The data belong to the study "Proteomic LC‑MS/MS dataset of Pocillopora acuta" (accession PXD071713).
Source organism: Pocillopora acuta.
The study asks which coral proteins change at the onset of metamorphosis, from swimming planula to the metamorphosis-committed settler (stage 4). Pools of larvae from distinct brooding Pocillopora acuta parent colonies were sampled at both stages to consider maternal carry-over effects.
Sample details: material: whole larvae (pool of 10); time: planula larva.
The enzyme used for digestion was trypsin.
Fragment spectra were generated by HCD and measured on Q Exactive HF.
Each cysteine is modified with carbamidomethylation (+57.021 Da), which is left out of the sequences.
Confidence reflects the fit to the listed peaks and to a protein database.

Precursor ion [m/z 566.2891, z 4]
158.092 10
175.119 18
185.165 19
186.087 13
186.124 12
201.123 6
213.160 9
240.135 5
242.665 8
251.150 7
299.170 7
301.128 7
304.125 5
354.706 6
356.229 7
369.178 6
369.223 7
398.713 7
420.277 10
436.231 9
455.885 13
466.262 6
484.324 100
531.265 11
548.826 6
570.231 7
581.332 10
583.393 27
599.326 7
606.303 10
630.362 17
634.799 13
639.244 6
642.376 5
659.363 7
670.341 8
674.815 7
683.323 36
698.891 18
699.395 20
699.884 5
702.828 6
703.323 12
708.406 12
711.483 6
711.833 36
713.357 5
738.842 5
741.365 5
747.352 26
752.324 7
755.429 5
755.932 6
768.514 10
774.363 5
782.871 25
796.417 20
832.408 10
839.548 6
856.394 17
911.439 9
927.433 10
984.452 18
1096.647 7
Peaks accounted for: 158.092 [y1-NH3], 175.119 [y1], 185.165 [a2], 213.160 [b2], 398.713 [y6++], 455.885 [y11+++], 531.265 [y4], 570.231 [internal-PGNWD], 581.332 [b6-H2O], 634.799 [y10++], 659.363 [y5], 674.815 [y11-NH3++], 683.323 [y11++], 702.828 [y12-H2O++], 703.323 [y12-NH3++], 711.833 [y12++], 738.842 [y13-NH3++], 747.352 [y13++], 774.363 [y14-NH3++], 782.871 [y14++], 796.417 [y6], 832.408 [y15++], 911.439 [y7]
Call: VLEGTVVAAGPGNWDHKNNQR [very strong, 99%]
Elemental formula: C97H152N32O31; Calculated mass: 2261.1301 Da; Mass error: -1.3 ppm; Matched intensity: 41%; Cleavages seen: 12 of 20; Stretches of unproven order: V1-L2, E3-V6, G12-W14, N18-Q20
Another precursor seems to contribute: NALHYAADAGKVPIVR [z=3] - 186.087 [b2], 299.170 [b3], 436.231 [b4], 484.324 [y4], 583.393 [y5], 711.483 [y6], 741.365 [b7], 768.514 [y7], 839.548 [y8], 856.394 [b8], 927.433 [b9], 984.452 [b10], 1096.647 [y11]